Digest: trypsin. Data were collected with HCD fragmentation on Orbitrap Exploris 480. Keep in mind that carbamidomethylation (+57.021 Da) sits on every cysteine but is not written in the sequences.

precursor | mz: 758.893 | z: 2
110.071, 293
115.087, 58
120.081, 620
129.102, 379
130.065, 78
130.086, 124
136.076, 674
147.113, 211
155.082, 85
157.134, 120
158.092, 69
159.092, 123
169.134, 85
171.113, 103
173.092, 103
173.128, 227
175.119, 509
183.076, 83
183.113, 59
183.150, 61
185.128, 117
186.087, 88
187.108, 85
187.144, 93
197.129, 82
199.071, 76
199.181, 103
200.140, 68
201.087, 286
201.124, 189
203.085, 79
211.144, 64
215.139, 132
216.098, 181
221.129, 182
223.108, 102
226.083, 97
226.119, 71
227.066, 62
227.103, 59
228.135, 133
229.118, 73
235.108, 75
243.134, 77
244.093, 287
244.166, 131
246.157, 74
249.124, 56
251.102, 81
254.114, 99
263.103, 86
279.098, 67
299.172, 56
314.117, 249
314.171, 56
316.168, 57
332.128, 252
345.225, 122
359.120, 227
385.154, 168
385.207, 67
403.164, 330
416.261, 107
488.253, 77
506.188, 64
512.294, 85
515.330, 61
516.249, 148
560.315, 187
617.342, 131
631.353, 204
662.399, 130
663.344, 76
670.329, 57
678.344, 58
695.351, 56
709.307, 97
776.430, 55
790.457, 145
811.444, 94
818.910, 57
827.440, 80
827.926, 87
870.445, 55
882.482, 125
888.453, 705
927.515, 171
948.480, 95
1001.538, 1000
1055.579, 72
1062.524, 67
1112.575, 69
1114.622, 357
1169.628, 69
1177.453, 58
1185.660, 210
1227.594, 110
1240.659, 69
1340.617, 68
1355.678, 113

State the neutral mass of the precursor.
1515.771 Da. Working: subtract the proton mass 1.00728 from the m/z, then multiply by 2.

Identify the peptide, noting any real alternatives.
#1 EAMAIIEQASQAVR [high, 99%]

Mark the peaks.
158.092 y1-NH3
173.092 a2
175.119 y1
183.076 b2-H2O
201.087 b2
299.172 QAV internal
314.117 b3-H2O
316.168 MAI internal
332.128 b3
345.225 y3
385.154 b4-H2O
403.164 b4
488.253 a5
516.249 b5
560.315 y5
631.353 y6
870.445 y8-H2O
888.453 y8
1001.538 y9
1114.622 y10
1185.660 y11

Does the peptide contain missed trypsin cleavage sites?
None present.

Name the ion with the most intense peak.
m/z 1001.538 is labelled y9, which refers to the last 9 residues (IEQASQAVR), charge 1+.

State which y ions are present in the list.
y1, y3, y5, y6, y8, y9, y10 and y11.